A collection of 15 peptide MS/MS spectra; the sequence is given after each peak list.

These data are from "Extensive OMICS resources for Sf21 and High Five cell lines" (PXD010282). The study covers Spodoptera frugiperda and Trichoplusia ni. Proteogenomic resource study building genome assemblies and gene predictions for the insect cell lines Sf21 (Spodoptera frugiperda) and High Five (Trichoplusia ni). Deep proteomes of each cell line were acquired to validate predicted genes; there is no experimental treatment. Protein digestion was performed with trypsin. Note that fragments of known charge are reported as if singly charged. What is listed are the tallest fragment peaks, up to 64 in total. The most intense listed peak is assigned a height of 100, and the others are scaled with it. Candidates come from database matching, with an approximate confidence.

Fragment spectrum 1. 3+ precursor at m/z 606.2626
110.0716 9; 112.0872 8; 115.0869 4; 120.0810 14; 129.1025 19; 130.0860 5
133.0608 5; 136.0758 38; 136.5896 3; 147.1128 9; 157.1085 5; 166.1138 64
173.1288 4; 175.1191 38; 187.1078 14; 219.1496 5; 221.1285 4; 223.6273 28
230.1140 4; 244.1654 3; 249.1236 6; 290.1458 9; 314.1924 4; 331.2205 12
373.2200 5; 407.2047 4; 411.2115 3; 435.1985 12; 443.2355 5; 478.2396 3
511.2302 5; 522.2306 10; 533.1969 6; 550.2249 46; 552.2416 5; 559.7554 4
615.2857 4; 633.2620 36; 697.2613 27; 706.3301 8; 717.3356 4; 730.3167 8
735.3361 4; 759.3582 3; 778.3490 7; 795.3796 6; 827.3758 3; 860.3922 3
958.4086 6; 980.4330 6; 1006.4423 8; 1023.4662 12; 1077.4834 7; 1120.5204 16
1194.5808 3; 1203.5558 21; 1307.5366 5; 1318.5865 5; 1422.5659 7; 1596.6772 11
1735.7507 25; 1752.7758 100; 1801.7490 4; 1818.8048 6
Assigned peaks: y1 175.1191; y2 331.2205; y2²⁺ 166.1138; y3²⁺ 223.6273; y6 795.3796; y8 1023.4662; y9 1120.5204; b3 435.1985; b4 550.2249; b5 697.2613; y1-H2O 157.1085; y2-NH3 314.1924; y5-NH3 615.2857; y6-NH3 778.3490; y8-NH3 1006.4423; y10-CH4SO 1203.5558; y11-CH4SO 1318.5865; y13-CH4SO 1596.6772; b4-NH3 533.1969; b5-CH4SO 633.2620; b6-CH4SO 730.3167; b8-CH4SO 958.4086; b11-CH4SO 1307.5366; b12-CH4SO 1422.5659; a3 407.2047; a4 522.2306; immonium R-NH3 112.0872; immonium Y 136.0758
Candidates, best first:
1. RYDDM[Oxidation]PPMYADDRR: 99%
Mods: oxidation on M5; Cleavages seen: 8 of 13

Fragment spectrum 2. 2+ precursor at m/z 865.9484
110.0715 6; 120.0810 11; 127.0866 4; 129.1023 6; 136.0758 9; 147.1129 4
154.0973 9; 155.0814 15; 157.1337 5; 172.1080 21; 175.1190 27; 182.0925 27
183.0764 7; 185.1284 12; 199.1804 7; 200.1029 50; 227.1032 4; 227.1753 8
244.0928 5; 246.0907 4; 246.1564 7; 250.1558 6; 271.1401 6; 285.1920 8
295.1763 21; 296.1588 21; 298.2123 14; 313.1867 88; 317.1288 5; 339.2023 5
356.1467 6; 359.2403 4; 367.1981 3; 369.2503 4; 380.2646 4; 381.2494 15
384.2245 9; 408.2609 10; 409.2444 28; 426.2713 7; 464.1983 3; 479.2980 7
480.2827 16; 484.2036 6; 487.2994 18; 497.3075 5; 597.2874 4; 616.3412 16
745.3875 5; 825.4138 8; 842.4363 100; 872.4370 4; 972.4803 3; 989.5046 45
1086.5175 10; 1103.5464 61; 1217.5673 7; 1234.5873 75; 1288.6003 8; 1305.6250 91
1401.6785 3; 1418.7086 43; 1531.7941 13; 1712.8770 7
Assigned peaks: y1 175.1190; y2 246.1564; y3 359.2403; y4 487.2994; y5 616.3412; y6 745.3875; y7 842.4363; y8 989.5046; y9 1103.5464; y10 1234.5873; y11 1305.6250; y12 1418.7086; y13 1531.7941; b2 200.1029; b3 313.1867; b4 426.2713; b5 497.3075; y7-NH3 825.4138; y8-NH3 972.4803; y9-NH3 1086.5175; y10-NH3 1217.5673; y11-NH3 1288.6003; y12-NH3 1401.6785; b2-H2O 182.0925; b2-NH3 183.0764; b3-H2O 295.1763; b3-NH3 296.1588; b4-H2O 408.2609; b4-NH3 409.2444; b5-H2O 479.2980; b5-NH3 480.2827; b8-NH3 872.4370; a2 172.1080; a3 285.1920; int. AL-CO 157.1337; int. AL 185.1284; int. LL-CO 199.1804; int. PE 227.1032; int. LL 227.1753; int. MN 246.0907; int. ALL 298.2123; int. AMN 317.1288; int. PEE 356.1467; int. ALLA 369.2503; int. AMNF 464.1983; int. PEEQ 484.2036; int. PEEQL 597.2874; immonium F 120.0810
Candidates, best first:
1. QALLAMNFPEEQLAR: 99%
Mods: none; Cleavages seen: 13 of 14

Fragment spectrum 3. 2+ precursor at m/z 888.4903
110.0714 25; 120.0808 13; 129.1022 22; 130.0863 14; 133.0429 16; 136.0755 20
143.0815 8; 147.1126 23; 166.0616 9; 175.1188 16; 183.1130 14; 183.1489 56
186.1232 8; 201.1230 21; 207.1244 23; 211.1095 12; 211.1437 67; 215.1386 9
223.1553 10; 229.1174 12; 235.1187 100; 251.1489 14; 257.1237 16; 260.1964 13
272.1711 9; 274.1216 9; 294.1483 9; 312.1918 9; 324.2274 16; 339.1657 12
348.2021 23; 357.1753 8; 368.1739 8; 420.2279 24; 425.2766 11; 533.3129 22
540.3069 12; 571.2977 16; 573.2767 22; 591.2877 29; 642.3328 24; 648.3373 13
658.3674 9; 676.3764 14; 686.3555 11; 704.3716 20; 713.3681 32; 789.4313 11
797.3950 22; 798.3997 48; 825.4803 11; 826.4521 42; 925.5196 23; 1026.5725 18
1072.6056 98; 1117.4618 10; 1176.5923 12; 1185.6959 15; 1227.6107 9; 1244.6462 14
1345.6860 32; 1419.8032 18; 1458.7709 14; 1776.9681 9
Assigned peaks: y1 147.1126; y2 260.1964; y3 420.2279; y4 533.3129; y5 648.3373; y9 1072.6056; y10 1185.6959; y12 1419.8032; b2 229.1174; b3 357.1753; b5 591.2877; b6 704.3716; y1-H2O 129.1022; y1-NH3 130.0863; b2-H2O 211.1095; b3-H2O 339.1657; b5-H2O 573.2767; b6-H2O 686.3555; a2 201.1230; a6 676.3764; int. IPT 312.1918; int. PHI 348.2021; int. IPTI 425.2766; immonium H 110.0714; immonium C(cam) 133.0429
Candidates, best first:
1. EVQPHIPTIIDLC[Carbamidomethyl]LK: 99%
Mods: carbamidomethylation on C13; Cleavages seen: 9 of 14

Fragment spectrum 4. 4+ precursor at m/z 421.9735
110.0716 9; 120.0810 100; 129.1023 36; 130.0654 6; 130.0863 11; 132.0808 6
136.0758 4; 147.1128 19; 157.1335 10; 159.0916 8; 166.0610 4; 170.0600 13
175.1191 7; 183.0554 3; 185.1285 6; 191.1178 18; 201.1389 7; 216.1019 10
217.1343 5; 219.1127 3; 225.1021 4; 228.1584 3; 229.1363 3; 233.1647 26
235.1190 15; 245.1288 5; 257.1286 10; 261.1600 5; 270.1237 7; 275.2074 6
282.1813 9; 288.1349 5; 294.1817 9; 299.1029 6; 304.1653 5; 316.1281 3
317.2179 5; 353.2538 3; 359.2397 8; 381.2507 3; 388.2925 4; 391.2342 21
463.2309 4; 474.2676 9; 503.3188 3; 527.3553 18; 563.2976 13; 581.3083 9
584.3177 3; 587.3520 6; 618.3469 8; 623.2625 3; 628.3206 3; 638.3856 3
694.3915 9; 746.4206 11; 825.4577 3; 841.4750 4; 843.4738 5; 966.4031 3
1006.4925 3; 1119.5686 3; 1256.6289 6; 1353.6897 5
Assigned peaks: y1 147.1128; y2 275.2074; y3 388.2925; y4 503.3188; y5 618.3469; y8 1006.4925; y9 1119.5686; y10 1256.6289; y11 1353.6897; b2 185.1285; y1-H2O 129.1023; y1-NH3 130.0863; a2 157.1335; int. PHLD 463.2309; int. PHLDC[Carbamidomethyl] 623.2625; immonium H 110.0716; immonium F 120.0810
Candidates, best first:
1. LAFPHLDC[Carbamidomethyl]LDDLKK: 99%
Mods: carbamidomethylation on C8; Cleavages seen: 10 of 13

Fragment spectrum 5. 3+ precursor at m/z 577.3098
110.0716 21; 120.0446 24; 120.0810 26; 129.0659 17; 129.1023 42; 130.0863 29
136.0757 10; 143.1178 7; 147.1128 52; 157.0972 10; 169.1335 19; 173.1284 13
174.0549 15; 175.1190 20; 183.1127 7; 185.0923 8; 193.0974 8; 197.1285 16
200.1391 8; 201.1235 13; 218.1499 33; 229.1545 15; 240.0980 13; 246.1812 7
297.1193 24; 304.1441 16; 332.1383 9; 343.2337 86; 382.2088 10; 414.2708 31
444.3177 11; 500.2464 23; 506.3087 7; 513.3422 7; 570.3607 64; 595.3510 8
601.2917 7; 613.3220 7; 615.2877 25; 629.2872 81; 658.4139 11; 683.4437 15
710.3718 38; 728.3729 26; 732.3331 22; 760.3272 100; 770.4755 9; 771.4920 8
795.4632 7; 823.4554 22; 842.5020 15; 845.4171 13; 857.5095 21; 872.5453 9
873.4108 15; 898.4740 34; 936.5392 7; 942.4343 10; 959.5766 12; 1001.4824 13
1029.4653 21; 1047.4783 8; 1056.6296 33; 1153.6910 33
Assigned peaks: y1 147.1128; y2 246.1812; y3 343.2337; y4 414.2708; y5 513.3422; y6 570.3607; y7 683.4437; y8 770.4755; y9 857.5095; b4 500.2464; b5 629.2872; b6 760.3272; b7 873.4108; b9 1047.4783; y1-H2O 129.1023; y1-NH3 130.0863; y2-NH3 229.1545; b8-H2O 942.4343; b9-H2O 1029.4653; a5 601.2917; a6 732.3331; a7 845.4171; int. GV 157.0972; int. PV-CO 169.1335; int. LS-CO 173.1284; int. LS-H2O 183.1127; int. PV 197.1285; int. LS 201.1235
Candidates, best first:
1. RDLDEMLSSLGVAPVK: 99%
Mods: none; Cleavages seen: 12 of 15

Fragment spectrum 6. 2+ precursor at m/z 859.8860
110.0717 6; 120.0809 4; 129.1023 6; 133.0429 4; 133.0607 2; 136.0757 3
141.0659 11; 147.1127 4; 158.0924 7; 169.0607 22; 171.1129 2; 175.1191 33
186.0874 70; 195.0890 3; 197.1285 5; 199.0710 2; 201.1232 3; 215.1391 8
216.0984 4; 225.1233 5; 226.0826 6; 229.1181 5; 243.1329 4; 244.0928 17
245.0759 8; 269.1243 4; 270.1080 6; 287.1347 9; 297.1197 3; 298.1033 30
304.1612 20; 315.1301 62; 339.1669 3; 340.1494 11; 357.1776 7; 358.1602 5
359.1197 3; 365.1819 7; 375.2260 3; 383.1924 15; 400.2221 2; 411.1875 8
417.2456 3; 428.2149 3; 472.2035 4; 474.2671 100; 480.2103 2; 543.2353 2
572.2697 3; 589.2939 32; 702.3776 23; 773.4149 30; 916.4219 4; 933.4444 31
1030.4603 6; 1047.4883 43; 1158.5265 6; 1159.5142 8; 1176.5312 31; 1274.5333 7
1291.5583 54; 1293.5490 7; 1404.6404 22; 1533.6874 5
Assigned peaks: y1 175.1191; y2 304.1612; y3 417.2456; y4 474.2671; y5 589.2939; y6 702.3776; y7 773.4149; y8 933.4444; y9 1047.4883; y10 1176.5312; y11 1291.5583; y12 1404.6404; y13 1533.6874; b2 186.0874; b3 315.1301; b4 428.2149; b5 543.2353; y3-NH3 400.2221; y5-NH3 572.2697; y8-NH3 916.4219; y9-NH3 1030.4603; y10-H2O 1158.5265; y10-NH3 1159.5142; y11-NH3 1274.5333; b2-NH3 169.0607; b3-H2O 297.1197; b3-NH3 298.1033; b4-NH3 411.1875; a2 158.0924; a3 287.1347; int. GI 171.1129; int. LD-CO 201.1232; int. EL-CO 215.1391; int. NE-CO 216.0984; int. EL-H2O 225.1233; int. NE-H2O 226.0826; int. LD 229.1181; int. EL 243.1329; int. NE 244.0928; int. DE 245.0759; int. NEL-H2O 339.1669; int. ELD-H2O 340.1494; int. NEL 357.1776; int. ELD 358.1602; int. DEN 359.1197; int. NELD 472.2035; immonium C(cam) 133.0429
Candidates, best first:
1. ANELDENC[Carbamidomethyl]ALDGIER: 99%
Mods: carbamidomethylation on C8; Cleavages seen: 13 of 14

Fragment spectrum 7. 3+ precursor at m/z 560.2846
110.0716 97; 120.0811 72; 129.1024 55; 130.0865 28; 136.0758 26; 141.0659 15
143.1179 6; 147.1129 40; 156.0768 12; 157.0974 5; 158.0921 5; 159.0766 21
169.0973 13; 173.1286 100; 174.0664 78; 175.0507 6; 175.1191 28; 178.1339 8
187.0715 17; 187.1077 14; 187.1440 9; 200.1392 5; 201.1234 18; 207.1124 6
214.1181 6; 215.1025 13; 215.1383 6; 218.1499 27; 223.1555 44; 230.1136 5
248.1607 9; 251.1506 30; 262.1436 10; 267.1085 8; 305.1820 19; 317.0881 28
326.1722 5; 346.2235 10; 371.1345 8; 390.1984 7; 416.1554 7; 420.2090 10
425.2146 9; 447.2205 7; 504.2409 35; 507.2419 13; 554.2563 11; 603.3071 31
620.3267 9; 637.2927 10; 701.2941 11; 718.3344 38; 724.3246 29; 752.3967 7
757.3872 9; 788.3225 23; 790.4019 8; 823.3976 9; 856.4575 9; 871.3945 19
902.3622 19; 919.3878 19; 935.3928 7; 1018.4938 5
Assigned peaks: y1 147.1129; y2 218.1499; y4 390.1984; y8 790.4019; b2 251.1506; b7 752.3967; b9 1018.4938; y1-H2O 129.1024; y1-NH3 130.0865; y2-H2O 200.1392; y2-NH3 201.1234; b3-H2O 346.2235; a2 223.1555; immonium H 110.0716
Candidates, best first:
1. HILSSVDHETAVGDAK: 90%
Mods: none; Cleavages seen: 7 of 15

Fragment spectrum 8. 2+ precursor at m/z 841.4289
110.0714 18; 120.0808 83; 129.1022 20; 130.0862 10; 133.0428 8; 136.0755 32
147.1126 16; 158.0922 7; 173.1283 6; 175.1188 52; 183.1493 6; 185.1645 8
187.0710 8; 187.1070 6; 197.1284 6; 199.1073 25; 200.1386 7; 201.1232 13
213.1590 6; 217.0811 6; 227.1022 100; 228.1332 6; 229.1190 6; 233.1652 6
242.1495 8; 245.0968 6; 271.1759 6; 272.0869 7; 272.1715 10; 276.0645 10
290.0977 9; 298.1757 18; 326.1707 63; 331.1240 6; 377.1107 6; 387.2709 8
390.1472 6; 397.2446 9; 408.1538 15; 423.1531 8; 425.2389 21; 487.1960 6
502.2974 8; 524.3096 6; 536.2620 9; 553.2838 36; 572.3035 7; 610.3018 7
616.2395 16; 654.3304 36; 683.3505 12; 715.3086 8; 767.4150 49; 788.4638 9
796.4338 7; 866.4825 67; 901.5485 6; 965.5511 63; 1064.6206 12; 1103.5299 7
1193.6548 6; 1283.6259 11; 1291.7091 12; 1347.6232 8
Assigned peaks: y1 147.1126; y4 502.2974; b2 276.0645; b3 377.1107; y1-H2O 129.1022; y1-NH3 130.0862; a1 133.0428; immonium Y 136.0755
Candidates, best first:
1. C[Carbamidomethyl]DTSLLDLYVNQLK: 90%
Mods: carbamidomethylation on C1; Cleavages seen: 4 of 13

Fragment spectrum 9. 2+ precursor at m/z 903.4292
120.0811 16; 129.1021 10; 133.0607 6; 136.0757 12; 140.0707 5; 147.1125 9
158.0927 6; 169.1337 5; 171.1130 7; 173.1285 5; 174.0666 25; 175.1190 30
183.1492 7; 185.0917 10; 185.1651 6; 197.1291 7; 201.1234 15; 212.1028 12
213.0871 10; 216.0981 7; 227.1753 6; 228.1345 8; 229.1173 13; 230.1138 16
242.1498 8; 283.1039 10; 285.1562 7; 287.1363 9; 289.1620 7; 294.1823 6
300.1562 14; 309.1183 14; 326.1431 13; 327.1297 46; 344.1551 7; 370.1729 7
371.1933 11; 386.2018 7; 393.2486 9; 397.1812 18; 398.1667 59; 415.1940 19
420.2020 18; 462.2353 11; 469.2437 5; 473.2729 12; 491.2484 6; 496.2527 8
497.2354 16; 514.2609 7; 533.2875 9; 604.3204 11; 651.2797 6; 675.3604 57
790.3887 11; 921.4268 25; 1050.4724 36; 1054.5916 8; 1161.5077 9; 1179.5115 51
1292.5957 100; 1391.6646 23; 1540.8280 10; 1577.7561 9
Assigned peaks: y1 175.1190; y2 289.1620; y3 420.2020; y4 533.2875; y5 604.3204; y6 675.3604; y7 790.3887; y8 921.4268; y9 1050.4724; y10 1179.5115; y11 1292.5957; y12 1391.6646; b2 230.1138; b3 344.1551; b4 415.1940; b5 514.2609; y1-NH3 158.0927; y10-H2O 1161.5077; b2-H2O 212.1028; b2-NH3 213.0871; b3-H2O 326.1431; b3-NH3 327.1297; b4-H2O 397.1812; b4-NH3 398.1667; b5-H2O 496.2527; b5-NH3 497.2354; int. AV 171.1130; int. TN 216.0981; int. NAV 285.1562; int. TNA 287.1363; int. DAAI 371.1933; int. TNAV 386.2018
Candidates, best first:
1. QTNAVLEEMDAAIMNR: 99%
Mods: none; Cleavages seen: 14 of 15

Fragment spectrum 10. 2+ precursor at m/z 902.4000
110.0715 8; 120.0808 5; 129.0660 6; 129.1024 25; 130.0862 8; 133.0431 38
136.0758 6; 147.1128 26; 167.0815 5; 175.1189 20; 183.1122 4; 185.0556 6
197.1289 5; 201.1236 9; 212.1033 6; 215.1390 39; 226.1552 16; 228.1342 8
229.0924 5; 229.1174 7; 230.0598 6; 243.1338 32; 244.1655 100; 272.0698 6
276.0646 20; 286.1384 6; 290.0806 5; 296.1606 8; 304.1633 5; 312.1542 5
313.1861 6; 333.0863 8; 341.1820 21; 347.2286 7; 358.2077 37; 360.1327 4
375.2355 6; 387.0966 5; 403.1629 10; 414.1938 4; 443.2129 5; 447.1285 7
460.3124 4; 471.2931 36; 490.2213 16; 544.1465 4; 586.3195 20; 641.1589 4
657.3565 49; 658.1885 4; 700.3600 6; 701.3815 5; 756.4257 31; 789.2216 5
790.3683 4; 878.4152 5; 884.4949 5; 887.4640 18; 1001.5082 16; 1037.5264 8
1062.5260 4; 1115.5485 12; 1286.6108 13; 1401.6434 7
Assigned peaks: y1 147.1128; y2 244.1655; y3 358.2077; y4 471.2931; y5 586.3195; y6 657.3565; y7 756.4257; y8 887.4640; y9 1001.5082; y10 1115.5485; y12 1286.6108; y13 1401.6434; b2 243.1338; b3 403.1629; y1-H2O 129.1024; y1-NH3 130.0862; y2-H2O 226.1552; y3-NH3 341.1820; a2 215.1390; int. DL-CO 201.1236; int. NP 212.1033; int. LN 228.1342; int. NN 229.0924; int. DL 229.1174; int. EC[Carbamidomethyl]-H2O 272.0698; int. C[Carbamidomethyl]D 276.0646; int. VAD 286.1384; int. EC[Carbamidomethyl] 290.0806; int. C[Carbamidomethyl]DG 333.0863; int. NNM 360.1327; int. C[Carbamidomethyl]DGN 447.1285; immonium C(cam) 133.0431
Candidates, best first:
1. LEC[Carbamidomethyl]DGNNNMVADLNPK: 99%
Mods: carbamidomethylation on C3; Cleavages seen: 13 of 15

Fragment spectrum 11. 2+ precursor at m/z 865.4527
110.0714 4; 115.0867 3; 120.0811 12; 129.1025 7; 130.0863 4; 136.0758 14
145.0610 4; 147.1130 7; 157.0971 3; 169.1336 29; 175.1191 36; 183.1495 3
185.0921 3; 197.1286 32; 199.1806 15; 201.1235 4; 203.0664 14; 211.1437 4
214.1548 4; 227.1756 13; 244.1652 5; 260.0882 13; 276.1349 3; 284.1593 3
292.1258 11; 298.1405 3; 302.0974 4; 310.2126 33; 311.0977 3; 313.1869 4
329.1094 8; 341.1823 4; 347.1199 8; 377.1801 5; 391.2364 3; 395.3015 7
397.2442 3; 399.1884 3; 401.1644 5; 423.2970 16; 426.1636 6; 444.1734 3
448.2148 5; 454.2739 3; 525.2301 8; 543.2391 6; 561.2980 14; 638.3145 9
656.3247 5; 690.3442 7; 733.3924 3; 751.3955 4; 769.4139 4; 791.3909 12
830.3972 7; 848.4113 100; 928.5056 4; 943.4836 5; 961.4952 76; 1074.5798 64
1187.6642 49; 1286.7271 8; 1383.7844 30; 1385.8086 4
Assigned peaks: y1 175.1191; y3 377.1801; y4 448.2148; y5 561.2980; y6 690.3442; y7 791.3909; y8 848.4113; y9 961.4952; y10 1074.5798; y11 1187.6642; y12 1286.7271; y13 1383.7844; b2 203.0664; b3 260.0882; b4 347.1199; b5 444.1734; b6 543.2391; b7 656.3247; b8 769.4139; y8-H2O 830.3972; y9-H2O 943.4836; b4-H2O 329.1094; b5-H2O 426.1636; b6-H2O 525.2301; b7-H2O 638.3145; b8-H2O 751.3955; int. GS 145.0610; int. SP-CO 157.0971; int. PV-CO 169.1336; int. SP 185.0921; int. PV 197.1286; int. LL-CO 199.1806; int. LL 227.1756; int. SPV 284.1593; int. PVL 310.2126; int. GSPV 341.1823; int. SPVL 397.2442; int. PVLL 423.2970
Candidates, best first:
1. SDGSPVLLIGTELASDR: 99%
Mods: none; Cleavages seen: 14 of 16

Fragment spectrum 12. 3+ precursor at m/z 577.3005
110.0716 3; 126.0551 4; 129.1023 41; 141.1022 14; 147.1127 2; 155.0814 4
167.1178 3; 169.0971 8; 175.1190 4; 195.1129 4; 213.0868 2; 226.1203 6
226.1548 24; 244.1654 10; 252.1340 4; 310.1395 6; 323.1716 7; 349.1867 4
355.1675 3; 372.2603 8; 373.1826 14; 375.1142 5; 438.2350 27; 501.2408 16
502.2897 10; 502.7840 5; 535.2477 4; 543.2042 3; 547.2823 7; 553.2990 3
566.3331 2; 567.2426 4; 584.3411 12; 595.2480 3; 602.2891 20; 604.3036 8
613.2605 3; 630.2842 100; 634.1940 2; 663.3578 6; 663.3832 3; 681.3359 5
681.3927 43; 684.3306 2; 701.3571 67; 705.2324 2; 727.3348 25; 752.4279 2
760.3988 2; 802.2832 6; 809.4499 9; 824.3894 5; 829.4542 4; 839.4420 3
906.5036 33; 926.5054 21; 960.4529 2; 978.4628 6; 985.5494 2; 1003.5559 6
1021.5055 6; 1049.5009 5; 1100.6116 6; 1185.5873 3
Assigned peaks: y1 147.1127; y2 244.1654; y3 372.2603; y5 584.3411; y6 681.3927; y7 752.4279; y8 809.4499; y9 906.5036; y10 1003.5559; y11 1100.6116; b3 373.1826; b4 501.2408; b5 630.2842; b6 727.3348; b7 824.3894; b9 978.4628; b10 1049.5009; y1-H2O 129.1023; y2-H2O 226.1548; y5-H2O 566.3331; y6-H2O 663.3832; y10-H2O 985.5494; b5-NH3 613.2605; b9-H2O 960.4529; a5 602.2891; a10 1021.5055; int. AP-CO 141.1022; int. PG 155.0814; int. PP-CO 167.1178; int. AP 169.0971; int. PP 195.1129; int. PD 213.0868; int. PGA 226.1203; int. PPG 252.1340; int. PPD 310.1395; int. PPGA 323.1716; int. PPPG 349.1867; int. PPDK 438.2350; int. PGAPPD 535.2477
Candidates, best first:
1. RTDQEPPPGAPPDKPK: 99%
Mods: none; Cleavages seen: 12 of 15

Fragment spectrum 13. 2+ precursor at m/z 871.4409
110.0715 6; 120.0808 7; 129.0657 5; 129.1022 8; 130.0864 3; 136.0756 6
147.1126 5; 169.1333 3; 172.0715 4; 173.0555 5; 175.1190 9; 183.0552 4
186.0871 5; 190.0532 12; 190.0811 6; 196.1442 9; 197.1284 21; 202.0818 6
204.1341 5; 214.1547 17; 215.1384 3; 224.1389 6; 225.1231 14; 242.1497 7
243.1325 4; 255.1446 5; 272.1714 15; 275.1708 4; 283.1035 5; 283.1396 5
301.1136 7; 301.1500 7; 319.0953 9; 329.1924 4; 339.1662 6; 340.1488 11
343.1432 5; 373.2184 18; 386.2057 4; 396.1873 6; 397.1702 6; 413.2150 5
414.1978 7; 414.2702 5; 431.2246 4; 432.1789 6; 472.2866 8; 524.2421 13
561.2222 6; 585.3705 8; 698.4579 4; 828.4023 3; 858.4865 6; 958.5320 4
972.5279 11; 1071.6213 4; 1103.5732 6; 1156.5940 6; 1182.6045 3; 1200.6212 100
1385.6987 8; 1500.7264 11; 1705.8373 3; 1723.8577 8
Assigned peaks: y1 175.1190; y2 272.1714; y3 373.2184; y4 472.2866; y5 585.3705; y6 698.4579; y7 858.4865; y8 972.5279; y9 1103.5732; y10 1200.6212; y12 1385.6987; y13 1500.7264; b2 242.1497; b4 414.1978; y2-NH3 255.1446; y10-H2O 1182.6045; b2-H2O 224.1389; b2-NH3 225.1231; b3-H2O 339.1662; b3-NH3 340.1488; b4-H2O 396.1873; b4-NH3 397.1702; b5-H2O 524.2421; a2 214.1547; a4 386.2057; int. DG 173.0555; int. GQ 186.0871; int. GQP 283.1396; int. DGQ 301.1136; int. PMN 343.1432
Candidates, best first:
1. QLDGQPMNC[Carbamidomethyl]LLVTPR: 99%
Mods: carbamidomethylation on C9; Cleavages seen: 13 of 14

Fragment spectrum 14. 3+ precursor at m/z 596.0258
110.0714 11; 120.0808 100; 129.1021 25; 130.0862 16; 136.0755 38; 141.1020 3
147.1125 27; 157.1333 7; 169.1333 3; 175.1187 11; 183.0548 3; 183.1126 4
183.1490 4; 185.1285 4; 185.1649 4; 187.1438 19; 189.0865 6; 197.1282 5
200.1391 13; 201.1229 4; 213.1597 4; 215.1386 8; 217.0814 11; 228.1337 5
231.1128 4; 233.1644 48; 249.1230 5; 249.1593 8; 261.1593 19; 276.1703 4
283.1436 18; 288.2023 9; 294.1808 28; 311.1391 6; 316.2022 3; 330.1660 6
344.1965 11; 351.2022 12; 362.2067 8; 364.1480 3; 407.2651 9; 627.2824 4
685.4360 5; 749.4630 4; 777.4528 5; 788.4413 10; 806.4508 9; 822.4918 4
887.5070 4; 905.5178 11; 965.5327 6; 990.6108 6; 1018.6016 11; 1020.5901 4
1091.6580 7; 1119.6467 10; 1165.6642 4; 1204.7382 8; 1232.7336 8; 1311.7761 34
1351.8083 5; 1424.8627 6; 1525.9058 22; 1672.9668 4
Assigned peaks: y1 147.1125; y2 294.1808; y3 407.2651; y7 777.4528; y12 1311.7761; y13 1424.8627; y14 1525.9058; y15 1672.9668; b2 261.1593; b3 362.2067; y1-H2O 129.1021; y1-NH3 130.0862; y2-H2O 276.1703; b3-H2O 344.1965; a2 233.1644; int. VL-CO 185.1649; int. TL-CO 187.1438; int. TL-H2O 197.1282; int. VL 213.1597; int. TL 215.1386; int. FT-H2O 231.1128; int. FT 249.1230; immonium F 120.0808
Candidates, best first:
1. LFTLPARPIPSSVLFK: 99%
Mods: none; Cleavages seen: 8 of 15

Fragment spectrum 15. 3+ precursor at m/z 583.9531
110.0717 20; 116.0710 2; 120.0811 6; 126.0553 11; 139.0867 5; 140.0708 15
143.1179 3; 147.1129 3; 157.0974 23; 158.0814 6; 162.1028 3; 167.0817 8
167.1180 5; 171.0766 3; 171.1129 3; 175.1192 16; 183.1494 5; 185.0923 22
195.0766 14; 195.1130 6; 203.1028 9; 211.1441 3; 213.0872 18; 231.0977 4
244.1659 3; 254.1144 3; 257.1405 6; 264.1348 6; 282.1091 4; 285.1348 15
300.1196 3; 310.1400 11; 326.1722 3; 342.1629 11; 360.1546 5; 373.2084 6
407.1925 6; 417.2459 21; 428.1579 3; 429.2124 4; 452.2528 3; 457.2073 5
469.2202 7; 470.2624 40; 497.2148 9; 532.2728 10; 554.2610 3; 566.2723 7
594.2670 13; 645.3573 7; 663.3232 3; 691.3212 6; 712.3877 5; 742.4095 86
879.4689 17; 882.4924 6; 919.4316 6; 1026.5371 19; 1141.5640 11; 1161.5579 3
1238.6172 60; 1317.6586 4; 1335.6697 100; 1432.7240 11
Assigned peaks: y1 175.1192; y3 417.2459; y4 532.2728; y5 645.3573; y6 742.4095; y7 879.4689; y8 1026.5371; y9 1141.5640; y10 1238.6172; y11 1335.6697; y12 1432.7240; b2 231.0977; y11-H2O 1317.6586; b2-H2O 213.0872; b3-H2O 300.1196; a2 203.1028; int. SP-CO 157.0974; int. SP-H2O 167.0817; int. PP-CO 167.1180; int. PL-CO 183.1494; int. SP 185.0923; int. PP 195.1130; int. PL 211.1441; int. FH-CO 257.1405; int. FH 285.1348; int. PPD 310.1400; int. PLD 326.1722; int. PDF 360.1546; int. PPPD 407.1925; int. PPDF 457.2073; int. PDFH 497.2148; int. PPPDF 554.2610; int. PPDFH 594.2670; int. PPPDFH 691.3212; immonium H 110.0717; immonium F 120.0811
Candidates, best first:
1. ETSPPPDFHPLDLER: 99%
Mods: none; Cleavages seen: 12 of 14